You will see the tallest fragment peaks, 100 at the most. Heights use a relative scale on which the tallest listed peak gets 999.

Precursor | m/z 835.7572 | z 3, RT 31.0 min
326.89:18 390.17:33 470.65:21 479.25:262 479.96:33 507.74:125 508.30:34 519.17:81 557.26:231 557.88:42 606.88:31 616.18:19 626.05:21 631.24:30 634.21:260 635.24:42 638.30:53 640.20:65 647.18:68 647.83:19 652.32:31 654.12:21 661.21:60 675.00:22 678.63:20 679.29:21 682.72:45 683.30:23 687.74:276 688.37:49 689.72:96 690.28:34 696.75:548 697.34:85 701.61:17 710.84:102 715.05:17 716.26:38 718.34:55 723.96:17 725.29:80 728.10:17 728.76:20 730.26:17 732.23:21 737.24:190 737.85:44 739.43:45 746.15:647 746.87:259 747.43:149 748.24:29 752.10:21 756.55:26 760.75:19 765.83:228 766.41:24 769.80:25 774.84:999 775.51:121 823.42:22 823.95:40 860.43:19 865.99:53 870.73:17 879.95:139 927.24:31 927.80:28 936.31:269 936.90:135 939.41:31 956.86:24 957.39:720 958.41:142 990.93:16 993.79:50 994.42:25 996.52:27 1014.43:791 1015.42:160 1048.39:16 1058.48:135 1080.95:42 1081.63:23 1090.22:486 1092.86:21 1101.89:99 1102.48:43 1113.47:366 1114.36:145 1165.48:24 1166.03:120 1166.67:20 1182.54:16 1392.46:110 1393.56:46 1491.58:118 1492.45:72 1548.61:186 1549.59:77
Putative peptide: AAALPTGTAHDADTVVGPIIDESQR (secure, 99%)
Modifications: none
Formula: C106H173N31O39
Error: -0.4 ppm
Intensity explained: 78%
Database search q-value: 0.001
Species: Halobacterium salinarum
Neutral mass: 2504.250 Da
Residues the ladder does not order: A1-L4, P5-T8, A9-T14
Matched peaks: 774.84 [b_17^2]; 1014.43 [y_9]; 957.39 [y_8]; 746.15 [b_16^2]; 696.75 [b_15^2]; 1090.22 [y_21^2]; 1113.47 [y_10]; 687.74 [b_15-18^2]; 936.31 [b_20^2]; 479.25 [y_8^2]; 634.21 [y_5]; 557.26 [y_10^2]; 765.83 [b_17-18^2]; 737.24 [b_16-18^2 or b_9-17]; 1548.61 [b_17]; 1015.42 [y_9 iso1]; 747.43 [y_6]; 1114.36 [y_10 iso1]; 958.41 [y_8 iso1]; 879.95 [b_19^2]; 1058.48 [b_22^2]; 507.74 [y_9^2]; 1166.03 [b_24^2]; 1491.58 [b_16]; 1392.46 [b_15]; 1101.89 [b_23^2]; 519.17 [y_4]; 1549.59 [b_17 iso1]; 1492.45 [b_16 iso1]; 647.18 [b_14^2]; 1393.56 [b_15 iso1]; 1080.95 [y_21-18^2]; 635.24 [y_5 iso1]; 390.17 [y_3]; 606.88 [y_11^2]; 939.41 [y_8-18]; 748.24 [y_6 iso1]; 683.30 [b_8]; 823.42 [b_18^2]

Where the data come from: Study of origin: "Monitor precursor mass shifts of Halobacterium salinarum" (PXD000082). The study's record names Halobacterium salinarum and Homo sapiens. Sample conditions: strain: NRC-1; material: gas vesicle-depleted cell lysate; medium: complex Halobacterium medium with trace metals (CM+). The proteins were cleaved with trypsin. MS2 spectra: CID, acquired on LTQ Orbitrap. Expect fragment mass errors of up to 0.5 m/z.